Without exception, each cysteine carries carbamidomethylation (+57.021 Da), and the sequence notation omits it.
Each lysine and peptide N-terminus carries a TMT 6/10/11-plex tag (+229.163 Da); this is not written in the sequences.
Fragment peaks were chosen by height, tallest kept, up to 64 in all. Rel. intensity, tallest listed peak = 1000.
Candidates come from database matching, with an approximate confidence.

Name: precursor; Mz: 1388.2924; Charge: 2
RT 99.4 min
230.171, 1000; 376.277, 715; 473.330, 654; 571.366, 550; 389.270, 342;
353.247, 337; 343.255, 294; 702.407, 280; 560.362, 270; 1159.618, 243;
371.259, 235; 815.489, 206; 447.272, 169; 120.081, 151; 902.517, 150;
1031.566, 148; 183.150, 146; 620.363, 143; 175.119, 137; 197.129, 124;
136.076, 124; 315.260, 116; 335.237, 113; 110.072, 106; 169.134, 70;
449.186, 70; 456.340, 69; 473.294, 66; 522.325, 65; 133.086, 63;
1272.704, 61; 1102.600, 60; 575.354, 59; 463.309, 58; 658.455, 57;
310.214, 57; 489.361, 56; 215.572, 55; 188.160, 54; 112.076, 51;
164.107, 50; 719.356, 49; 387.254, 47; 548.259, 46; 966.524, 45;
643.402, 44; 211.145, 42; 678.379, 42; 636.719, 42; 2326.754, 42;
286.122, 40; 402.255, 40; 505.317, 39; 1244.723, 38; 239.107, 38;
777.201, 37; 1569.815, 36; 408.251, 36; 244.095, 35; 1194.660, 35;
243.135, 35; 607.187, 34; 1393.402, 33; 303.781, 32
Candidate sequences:
1. LIDMLSEAGLPVIEATSFVSPK (99%)
PTMs: only the fixed ones; Matched intensity: 63%; Cleavages seen: 14 of 21; Protein match: Hydroxymethylglutaryl-CoA lyase, mitochondrial (Hmgcl, P38060); Precursor neutral mass: 2774.570 Da; Order not fixed by the main ion series: P11-I13, E14-V19
Explained peaks:
230.17  intact tag
376.28  y1
473.33  y2
571.37  b3
343.26  b1
702.41  b4
560.36  y3
1159.62  b9
815.49  b5
120.08  imm F
902.52  b6
1031.57  b7
183.15  LP-CO internal
197.13  PV internal
315.26  a1
169.13  PV-CO internal
456.34  b2
1272.70  b10
1102.60  b8
310.21  LPV internal
211.15  LP internal
1194.66  y9
243.14  IE internal

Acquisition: The sample derives from Mus musculus. The digestion used trypsin. The mass spectrometer used for acquisition was Q Exactive HF.